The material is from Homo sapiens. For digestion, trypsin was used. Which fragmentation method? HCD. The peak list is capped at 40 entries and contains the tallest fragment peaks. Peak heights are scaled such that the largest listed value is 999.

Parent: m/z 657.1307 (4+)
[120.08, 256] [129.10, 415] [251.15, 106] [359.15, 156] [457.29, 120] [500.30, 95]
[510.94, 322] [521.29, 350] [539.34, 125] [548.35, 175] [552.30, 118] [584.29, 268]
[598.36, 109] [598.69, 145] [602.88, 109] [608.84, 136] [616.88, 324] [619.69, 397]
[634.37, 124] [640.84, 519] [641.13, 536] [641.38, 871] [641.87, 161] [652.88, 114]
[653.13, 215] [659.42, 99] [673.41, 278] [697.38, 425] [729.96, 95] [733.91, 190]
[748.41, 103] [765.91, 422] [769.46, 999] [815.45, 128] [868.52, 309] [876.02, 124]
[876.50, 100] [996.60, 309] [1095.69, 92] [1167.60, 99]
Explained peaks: 120.08 imm. F, 251.15 internal HI, 457.29 y4-CH4SO, 510.94 y13+++, 521.29 y4, 539.34 b10-H2O++, 548.35 b10++, 552.30 y10-CH4SO++, 584.29 y10++, 608.84 y11-CH4SO++, 616.88 b11++, 619.69 y16+++, 634.37 y5, 640.84 y11++, 641.13 precursor-CH4SO++++, 641.38 precursor-CH4SO++++ isotope, 652.88 precursor-NH3++++, 653.13 precursor-NH3++++ isotope, 673.41 b12++, 697.38 y12++, 729.96 b13++, 733.91 y13-CH4SO++, 748.41 y6, 765.91 y13++, 769.46 b7, 815.45 y14++, 868.52 b8, 996.60 b9, 1095.69 b10, 1167.60 y10
Peptide: TRIVLADVKVHILGSFQNIKM(+15.99)AR
Confidence: 0.90
Other contenders: none
Chemical formula: C117H201N35O31S | Error: -0.4 ppm | Bonds covered: 10 of 22 | Protein: RNA-binding protein PNO1 (PNO1, Q9NRX1) | Species: Homo sapiens | Residues the ladder does not order: T1-D7, G14-Q17, K20-R23